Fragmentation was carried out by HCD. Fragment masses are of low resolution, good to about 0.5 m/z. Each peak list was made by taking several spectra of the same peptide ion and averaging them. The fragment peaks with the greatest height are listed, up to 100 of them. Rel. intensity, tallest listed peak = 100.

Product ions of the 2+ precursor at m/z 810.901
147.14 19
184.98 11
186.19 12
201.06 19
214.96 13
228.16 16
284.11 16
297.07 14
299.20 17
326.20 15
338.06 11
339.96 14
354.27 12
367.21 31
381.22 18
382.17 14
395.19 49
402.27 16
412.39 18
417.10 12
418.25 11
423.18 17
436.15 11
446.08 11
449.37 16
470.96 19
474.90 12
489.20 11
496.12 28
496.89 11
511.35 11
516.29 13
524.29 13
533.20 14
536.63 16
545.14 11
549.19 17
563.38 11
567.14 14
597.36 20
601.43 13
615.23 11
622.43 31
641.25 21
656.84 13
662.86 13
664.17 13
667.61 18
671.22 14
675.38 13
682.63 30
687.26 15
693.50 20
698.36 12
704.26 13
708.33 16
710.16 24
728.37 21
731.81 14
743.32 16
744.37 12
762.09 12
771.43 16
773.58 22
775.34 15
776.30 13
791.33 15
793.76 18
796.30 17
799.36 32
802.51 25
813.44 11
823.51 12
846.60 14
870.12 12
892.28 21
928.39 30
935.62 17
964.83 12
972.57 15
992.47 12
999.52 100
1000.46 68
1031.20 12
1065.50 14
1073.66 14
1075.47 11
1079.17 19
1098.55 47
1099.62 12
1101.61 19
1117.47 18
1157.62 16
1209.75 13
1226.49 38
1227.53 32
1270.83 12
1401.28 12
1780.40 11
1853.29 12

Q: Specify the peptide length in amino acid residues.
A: 15 residues long.

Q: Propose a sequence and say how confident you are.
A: E(-18.01)LAVQVAEAMTDFSK [near certain, 99%]

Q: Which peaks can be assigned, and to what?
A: y9 999.52 | y9 M+1 1000.46 | b4 395.19 | y10 1098.55 | y11 1226.49 | y11 M+1 1227.53 | y7 799.36 | a4 367.21 | b6 622.43 | y8 928.39 | y6 728.37 | b7 693.50 | y5 597.36 | y1 147.14 | y3 381.22 | b7-H2O 675.38 | y10 M+1 1099.62